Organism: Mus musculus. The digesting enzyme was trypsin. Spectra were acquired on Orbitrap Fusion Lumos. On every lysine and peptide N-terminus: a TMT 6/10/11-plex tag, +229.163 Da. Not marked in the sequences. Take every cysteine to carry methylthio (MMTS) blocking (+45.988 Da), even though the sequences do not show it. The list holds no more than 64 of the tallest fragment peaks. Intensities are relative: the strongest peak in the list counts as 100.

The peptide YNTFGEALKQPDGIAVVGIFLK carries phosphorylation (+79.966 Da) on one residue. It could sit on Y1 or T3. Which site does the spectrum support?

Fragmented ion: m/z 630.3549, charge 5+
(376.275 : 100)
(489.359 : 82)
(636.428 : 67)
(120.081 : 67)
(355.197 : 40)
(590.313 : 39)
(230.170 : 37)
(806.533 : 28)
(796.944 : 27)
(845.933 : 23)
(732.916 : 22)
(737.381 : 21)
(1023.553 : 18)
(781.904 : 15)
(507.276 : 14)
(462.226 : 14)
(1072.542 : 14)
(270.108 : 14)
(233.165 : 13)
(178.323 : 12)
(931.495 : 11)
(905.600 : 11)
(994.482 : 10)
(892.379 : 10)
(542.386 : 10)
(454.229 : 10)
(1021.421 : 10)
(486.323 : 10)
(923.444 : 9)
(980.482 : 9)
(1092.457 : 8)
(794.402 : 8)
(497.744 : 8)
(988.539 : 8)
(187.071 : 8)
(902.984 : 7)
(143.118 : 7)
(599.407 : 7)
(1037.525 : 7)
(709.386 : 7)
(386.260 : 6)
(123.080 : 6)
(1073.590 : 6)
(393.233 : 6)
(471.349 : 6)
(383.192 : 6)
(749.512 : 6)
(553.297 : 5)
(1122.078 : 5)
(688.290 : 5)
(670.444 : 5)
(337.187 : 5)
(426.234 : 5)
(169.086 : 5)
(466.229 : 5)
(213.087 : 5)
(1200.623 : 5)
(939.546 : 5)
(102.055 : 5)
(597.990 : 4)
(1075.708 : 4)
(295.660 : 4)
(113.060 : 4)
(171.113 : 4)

Placement on T3 fits b1 at 393.233 and b2 at 507.276; placement on Y1 does not. The site is T3, and the peptide is written YNT[+79.9663]FGEALKQPDGIAVVGIFLK.

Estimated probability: 0.99
Peaks accounted for: Imm-E at 102.055; Imm-F at 120.081; GI-CO internal at 143.118; GI internal at 171.113; GE internal at 187.071; PD internal at 213.087; whole tag at 230.170; PDG internal at 270.108; y1 at 376.275; PDGI internal at 383.192; b1 at 393.233; PDGIA internal at 454.229; y2-H2O at 471.349; KQ internal at 486.323; y2 at 489.359; b2 at 507.276; ALK internal at 542.386; PDGIAV internal at 553.297; b3-H3PO4 at 590.313; LKQ internal at 599.407; y3 at 636.428; ALKQ internal at 670.444; b3 at 688.290; b9-H3PO4(2+) at 732.916; b4-H3PO4 at 737.381; y4 at 749.512; b9(2+) at 781.904; b5-H3PO4 at 794.402; b10-H3PO4(2+) at 796.944; y5 at 806.533; b10(2+) at 845.933; b5 at 892.379; b12-H3PO4(2+) at 902.984; y6 at 905.600; b6-H3PO4 at 923.444; b13-H3PO4(2+) at 931.495; b13(2+) at 980.482; b7-H3PO4 at 994.482; b6 at 1021.421; b15-H3PO4(2+) at 1023.553; b15(2+) at 1072.542; y8 at 1075.708; b7 at 1092.457; b16(2+) at 1122.078